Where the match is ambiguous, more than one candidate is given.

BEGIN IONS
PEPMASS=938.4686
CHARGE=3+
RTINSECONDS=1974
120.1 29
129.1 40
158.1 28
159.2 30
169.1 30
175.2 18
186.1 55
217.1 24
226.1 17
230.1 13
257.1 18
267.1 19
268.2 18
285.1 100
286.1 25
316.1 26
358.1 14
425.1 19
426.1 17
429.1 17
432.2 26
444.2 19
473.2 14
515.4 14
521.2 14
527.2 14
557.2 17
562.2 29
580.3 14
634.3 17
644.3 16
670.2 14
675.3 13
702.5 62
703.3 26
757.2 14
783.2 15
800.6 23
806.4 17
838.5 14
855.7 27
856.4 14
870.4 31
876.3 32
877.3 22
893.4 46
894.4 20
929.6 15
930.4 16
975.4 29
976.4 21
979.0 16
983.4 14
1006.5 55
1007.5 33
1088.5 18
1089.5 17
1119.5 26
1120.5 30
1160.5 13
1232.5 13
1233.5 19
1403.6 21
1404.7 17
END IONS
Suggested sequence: NAVFFYDTQQPVPFAIVSNIHYSR, 0.99
Modified residues: none
Formula: C132H189N33O36
Calculated mass: 2812.3973 Da
Error: -4.7 ppm
Explained intensity: 44%
Backbone bonds with an ion: 14 of 23
Order not shown by the fragments: N1-A2, F5-D7, T8-Q10, P11-V12, P13-F14, S18-N19, Y22-S23
Identified fragments:
m/z 285.1: b3
m/z 702.5: y12(2+)
m/z 186.1: b2
m/z 876.3: y7
m/z 169.1: b2-NH3
m/z 120.1: immonium F
m/z 975.4: y8
m/z 562.2: y4
m/z 158.1: a2 or y1-NH3
m/z 432.2: b4
m/z 800.6: y14(2+)
m/z 877.3: y7 iso1
m/z 1403.6: y12
m/z 976.4: y8 iso1
m/z 267.1: b3-H2O
m/z 425.1: y3
m/z 257.1: a3
m/z 175.2: y1
m/z 1088.5: y9
m/z 1404.7: y12 iso1
m/z 979.0: y17(2+)
m/z 580.3: y10(2+)
m/z 675.3: y5

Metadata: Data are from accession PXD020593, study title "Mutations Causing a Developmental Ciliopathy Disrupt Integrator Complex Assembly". Organisms in this study: Drosophila melanogaster and Homo sapiens. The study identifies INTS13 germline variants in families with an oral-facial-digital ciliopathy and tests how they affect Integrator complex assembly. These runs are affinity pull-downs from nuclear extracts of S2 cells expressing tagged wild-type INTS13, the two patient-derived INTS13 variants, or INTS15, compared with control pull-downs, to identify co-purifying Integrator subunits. Conditions of this sample: strain: S2. Protease: trypsin. The spectra were recorded on Orbitrap Fusion. Low-resolution MS/MS; allow 0.5 m/z on fragment masses.